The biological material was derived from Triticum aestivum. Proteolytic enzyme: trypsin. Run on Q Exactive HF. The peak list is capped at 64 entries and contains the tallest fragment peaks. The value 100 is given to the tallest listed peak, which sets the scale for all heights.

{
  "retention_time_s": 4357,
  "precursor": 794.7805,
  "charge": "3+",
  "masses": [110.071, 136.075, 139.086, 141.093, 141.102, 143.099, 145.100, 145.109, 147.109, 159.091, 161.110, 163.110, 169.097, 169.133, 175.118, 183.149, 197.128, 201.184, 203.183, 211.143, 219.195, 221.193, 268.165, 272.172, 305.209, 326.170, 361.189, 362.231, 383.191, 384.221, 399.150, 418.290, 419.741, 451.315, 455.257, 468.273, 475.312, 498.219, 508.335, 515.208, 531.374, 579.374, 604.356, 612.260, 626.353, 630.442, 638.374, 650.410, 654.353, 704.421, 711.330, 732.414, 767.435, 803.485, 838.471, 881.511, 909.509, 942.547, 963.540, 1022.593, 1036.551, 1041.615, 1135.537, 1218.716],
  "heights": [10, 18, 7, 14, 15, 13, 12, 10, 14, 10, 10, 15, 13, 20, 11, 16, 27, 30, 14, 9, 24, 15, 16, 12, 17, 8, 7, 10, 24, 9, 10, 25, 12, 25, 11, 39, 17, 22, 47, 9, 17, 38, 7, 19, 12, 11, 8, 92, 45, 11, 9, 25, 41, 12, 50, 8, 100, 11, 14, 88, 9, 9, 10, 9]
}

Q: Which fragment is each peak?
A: 451.315 = y1 +K[+304.2054], 508.335 = y2 +G, 579.374 = y3 +A, 650.410 = y4 +A, 468.273 = b1 +[+304.2054]-Y, 654.353 = b2 +W, 767.435 = b3 +I, 838.471 = b4 +A, 909.509 = b5 +A, 1022.593 = b6 +L, 1218.716 = b8 +PV, 626.353 = a2, 881.511 = a5, 169.133 = int PV-CO, 183.149 = int LP-CO, 197.128 = int PV, 211.143 = int LP, 268.165 = int PVA, 383.191 = int PVAD, 498.219 = int PVADD, 612.260 = int PVADDN, 136.075 = imm(Y), 159.091 = imm(W), 305.209 = whole tag

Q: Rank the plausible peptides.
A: [+304.2054]-YWIAALPVADDNVAAGK[+304.2054]
Conf.: near certain, 99%

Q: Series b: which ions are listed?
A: b1, b2, b3, b4, b5, b6 and b8.

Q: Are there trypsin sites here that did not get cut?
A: None present.

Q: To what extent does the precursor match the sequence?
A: That is an error of -0.3 ppm, since the calculated m/z is 794.7808.